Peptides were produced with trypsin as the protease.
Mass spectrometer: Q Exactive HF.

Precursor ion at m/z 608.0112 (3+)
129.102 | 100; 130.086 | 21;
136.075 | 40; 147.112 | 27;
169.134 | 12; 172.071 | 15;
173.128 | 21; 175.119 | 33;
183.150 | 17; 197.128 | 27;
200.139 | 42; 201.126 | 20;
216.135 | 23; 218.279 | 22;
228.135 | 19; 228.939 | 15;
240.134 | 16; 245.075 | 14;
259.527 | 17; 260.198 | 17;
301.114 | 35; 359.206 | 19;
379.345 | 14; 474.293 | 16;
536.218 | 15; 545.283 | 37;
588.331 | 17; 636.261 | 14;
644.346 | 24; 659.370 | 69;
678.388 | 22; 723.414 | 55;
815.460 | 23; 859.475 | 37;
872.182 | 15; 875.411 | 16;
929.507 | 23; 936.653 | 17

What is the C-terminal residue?
Lysine (K).

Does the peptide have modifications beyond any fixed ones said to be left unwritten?
Nope.

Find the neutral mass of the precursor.
Multiplying (m/z − 1.00728) by 3 gives a neutral mass of 1821.012 Da.

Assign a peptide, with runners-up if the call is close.
VPIKGNNVANGVANDVLK (prob. 99%)

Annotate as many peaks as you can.
y1-18 = 129.102; y1-17 = 130.086; y1 = 147.112; a2 = 169.134; b2 = 197.128; int GVA = 228.135; y2 = 260.198; int AND = 301.114; y4 = 474.293; y5 = 588.331; y6 = 659.370; b7 = 723.414; y8 = 815.460; y9 = 929.507

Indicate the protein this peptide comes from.
Uncharacterized protein (AFUA_4G09310, Q4WPH8, Aspergillus fumigatus), residues 179 to 196.

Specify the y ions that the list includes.
y1, y2, y4, y5, y6, y8 and y9.

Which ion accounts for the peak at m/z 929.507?
The m/z 929.507 peak is y9, meaning the last 9 residues (NGVANDVLK), charge 1+.